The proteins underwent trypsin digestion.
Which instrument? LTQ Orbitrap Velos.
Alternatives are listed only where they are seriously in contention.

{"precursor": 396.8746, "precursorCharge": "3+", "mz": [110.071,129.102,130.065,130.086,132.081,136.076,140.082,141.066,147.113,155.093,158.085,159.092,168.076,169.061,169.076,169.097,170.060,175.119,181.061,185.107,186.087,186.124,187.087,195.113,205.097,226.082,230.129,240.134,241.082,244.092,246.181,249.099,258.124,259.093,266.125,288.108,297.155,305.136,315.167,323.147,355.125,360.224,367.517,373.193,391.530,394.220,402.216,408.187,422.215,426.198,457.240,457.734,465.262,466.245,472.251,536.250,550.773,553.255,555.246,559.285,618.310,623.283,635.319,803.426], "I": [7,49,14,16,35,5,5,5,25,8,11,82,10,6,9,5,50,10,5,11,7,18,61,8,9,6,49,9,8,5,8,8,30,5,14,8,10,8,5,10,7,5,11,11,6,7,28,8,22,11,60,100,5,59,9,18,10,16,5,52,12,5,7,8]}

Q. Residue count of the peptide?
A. 10 residues in total.

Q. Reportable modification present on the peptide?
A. None to report.

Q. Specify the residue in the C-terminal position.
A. Lysine, K.

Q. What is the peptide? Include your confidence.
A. AWQGKDENIK
Confidence: 0.99

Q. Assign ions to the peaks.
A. 129.10 = y1-H2O | 130.09 = y1-NH3 | 147.11 = y1 | 159.09 = immonium W | 186.09 = internal QG | 186.12 = internal GK | 226.08 = internal EN-H2O | 230.13 = a2 | 244.09 = internal EN | 258.12 = b2 | 373.19 = y9^3+ | 402.22 = y7^2+ | 408.19 = b7^2+ | 457.24 = y8-H2O^2+ | 457.73 = y8-NH3^2+ | 466.25 = y8^2+ | 550.77 = y9-NH3^2+ | 559.29 = y9^2+ | 618.31 = y5 | 803.43 = y7